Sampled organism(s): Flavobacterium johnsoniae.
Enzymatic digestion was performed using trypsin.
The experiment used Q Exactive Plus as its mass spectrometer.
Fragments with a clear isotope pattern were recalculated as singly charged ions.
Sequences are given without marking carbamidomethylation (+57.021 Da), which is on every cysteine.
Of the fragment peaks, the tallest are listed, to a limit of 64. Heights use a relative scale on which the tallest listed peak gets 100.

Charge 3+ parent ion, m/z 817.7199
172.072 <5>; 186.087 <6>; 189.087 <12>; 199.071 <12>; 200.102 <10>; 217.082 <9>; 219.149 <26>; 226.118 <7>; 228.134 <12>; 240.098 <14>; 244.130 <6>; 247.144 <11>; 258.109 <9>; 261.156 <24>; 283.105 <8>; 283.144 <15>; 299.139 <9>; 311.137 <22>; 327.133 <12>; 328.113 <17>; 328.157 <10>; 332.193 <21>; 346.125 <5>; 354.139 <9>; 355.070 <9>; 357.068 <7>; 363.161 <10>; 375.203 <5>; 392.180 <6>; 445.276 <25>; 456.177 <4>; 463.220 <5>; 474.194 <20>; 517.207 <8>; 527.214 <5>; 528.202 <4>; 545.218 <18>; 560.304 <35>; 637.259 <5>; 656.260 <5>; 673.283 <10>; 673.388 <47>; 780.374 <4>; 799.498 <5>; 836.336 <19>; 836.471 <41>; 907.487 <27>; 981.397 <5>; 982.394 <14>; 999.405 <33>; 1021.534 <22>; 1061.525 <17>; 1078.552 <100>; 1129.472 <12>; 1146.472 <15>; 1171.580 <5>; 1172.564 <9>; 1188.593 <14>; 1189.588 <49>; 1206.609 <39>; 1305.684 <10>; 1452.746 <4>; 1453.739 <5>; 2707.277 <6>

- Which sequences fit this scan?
  DTEQAQYYFVQGNAYLDLANK
Confidence: confident, 99%

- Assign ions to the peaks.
  172.072 = int GN | 186.087 = int QG | 189.087 = a2 | 199.071 = b2-H2O | 200.102 = int QA | 217.082 = b2 | 219.149 = int FV-CO | 228.134 = int VQ | 240.098 = int EQ-H2O | 244.130 = y2-NH3 | 247.144 = int FV | 258.109 = int EQ | 261.156 = y2 | 283.144 = int YF-CO | 299.139 = int YY-CO | 311.137 = int YF | 327.133 = int YY | 328.113 = b3-H2O | 332.193 = y3 | 346.125 = b3 | 375.203 = int FVQ | 392.180 = int YLD | 445.276 = y4 | 456.177 = b4-H2O | 463.220 = int AYLD | 527.214 = b5-H2O | 545.218 = b5 | 560.304 = y5 | 673.283 = b6 | 673.388 = y6 | 836.336 = b7 | 907.487 = y8 | 981.397 = b8-H2O | 999.405 = b8 | 1021.534 = y9 | 1061.525 = y10-NH3 | 1078.552 = y10 | 1146.472 = b9 | 1188.593 = y11-H2O | 1189.588 = y11-NH3 | 1206.609 = y11 | 1305.684 = y12 | 1452.746 = y13 | 1453.739 = y13 iso1

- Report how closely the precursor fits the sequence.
  Calculated m/z: 817.7203; error: -0.5 ppm.